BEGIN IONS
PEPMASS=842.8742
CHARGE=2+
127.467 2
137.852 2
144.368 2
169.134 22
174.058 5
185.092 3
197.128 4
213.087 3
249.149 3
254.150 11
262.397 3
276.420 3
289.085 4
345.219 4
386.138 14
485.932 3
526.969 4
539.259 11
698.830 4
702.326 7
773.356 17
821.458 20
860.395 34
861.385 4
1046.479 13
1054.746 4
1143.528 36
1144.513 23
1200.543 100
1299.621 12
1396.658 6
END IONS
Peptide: (+42.01)-MDPVGPWSAYSYNR
Confidence: 99%
Next best: n/a
Modified residues: acetylation on the N-terminus; Theoretical neutral mass: 1683.7351 Da; Explained intensity: 79%; Cleavages seen: 10 of 13; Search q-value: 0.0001; Measured neutral mass: 1683.734 Da
What each peak is:
ion	m/z
int. PV-CO	169.134
b1	174.058
int. DP-CO	185.092
int. PV	197.128
int. DP	213.087
int. PVG	254.150
b2	289.085
b3	386.138
y4	539.259
y12²⁺	698.830
y5	702.326
y6	773.356
y7	860.395
y8	1046.479
y9	1143.528
y10	1200.543
y11	1299.621
y12	1396.658

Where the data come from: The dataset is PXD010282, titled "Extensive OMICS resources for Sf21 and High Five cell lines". Species listed for the study: Spodoptera frugiperda and Trichoplusia ni. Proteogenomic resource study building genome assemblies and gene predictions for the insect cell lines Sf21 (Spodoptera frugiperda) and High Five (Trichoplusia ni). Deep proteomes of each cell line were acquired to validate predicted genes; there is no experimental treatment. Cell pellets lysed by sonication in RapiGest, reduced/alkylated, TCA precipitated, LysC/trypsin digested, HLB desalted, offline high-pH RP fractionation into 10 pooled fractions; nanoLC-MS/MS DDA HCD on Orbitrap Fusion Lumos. Recorded for this sample: strain: High Five; material: cells; extract: tryptic peptides, high pH reversed-phase prefractionated; method: MaxQuant Andromeda peak list, HCD FTMS. Peptides were produced with trypsin as the protease. Processing: isotope clusters collapsed and converted to charge 1; other peaks left as measured.